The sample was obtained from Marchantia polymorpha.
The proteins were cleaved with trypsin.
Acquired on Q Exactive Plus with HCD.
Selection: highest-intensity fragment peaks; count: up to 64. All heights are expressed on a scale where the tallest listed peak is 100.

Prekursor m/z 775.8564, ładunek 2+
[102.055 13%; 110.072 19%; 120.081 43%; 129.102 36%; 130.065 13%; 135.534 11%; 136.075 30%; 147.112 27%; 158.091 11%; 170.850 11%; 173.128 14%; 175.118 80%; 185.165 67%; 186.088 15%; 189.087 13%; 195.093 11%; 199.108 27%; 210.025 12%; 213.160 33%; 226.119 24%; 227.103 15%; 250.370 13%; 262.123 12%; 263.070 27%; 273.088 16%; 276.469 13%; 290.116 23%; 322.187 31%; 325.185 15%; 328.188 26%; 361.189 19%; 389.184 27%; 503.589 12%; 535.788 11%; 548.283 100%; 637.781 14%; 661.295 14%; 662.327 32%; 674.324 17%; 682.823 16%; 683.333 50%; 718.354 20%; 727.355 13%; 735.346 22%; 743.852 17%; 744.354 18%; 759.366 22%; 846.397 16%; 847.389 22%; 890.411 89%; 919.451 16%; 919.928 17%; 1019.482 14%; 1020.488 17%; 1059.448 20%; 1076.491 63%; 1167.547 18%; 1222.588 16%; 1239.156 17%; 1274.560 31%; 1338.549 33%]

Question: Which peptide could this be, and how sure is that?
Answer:
- VLDM(ox)WNNNPEFR (almost certain)

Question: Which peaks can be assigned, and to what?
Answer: E immonium = 102.055, F immonium = 120.081, y1-NH3 = 158.091, y1 = 175.118, a2 = 185.165, internal PE-CO = 199.108, b2 = 213.160, internal PE = 227.103, internal DM(ox) = 263.070, y2 = 322.187, b3 = 328.188, y4 = 548.283, b5 = 661.295, y5 = 662.327, parent-CH4SO²⁺ = 743.852, parent-CH4SO²⁺ iso1 = 744.354, y7 = 890.411, y8 = 1076.491, y10-CH4SO = 1274.560, y10 = 1338.549

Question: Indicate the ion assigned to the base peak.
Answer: m/z 548.283 corresponds to y4, i.e. the last 4 residues (PEFR), charge 1+.

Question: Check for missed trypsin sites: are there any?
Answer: Missed sites: 0.

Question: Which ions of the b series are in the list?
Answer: b2, b3 and b5.

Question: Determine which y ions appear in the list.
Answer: y1, y2, y4, y5, y7, y8 and y10.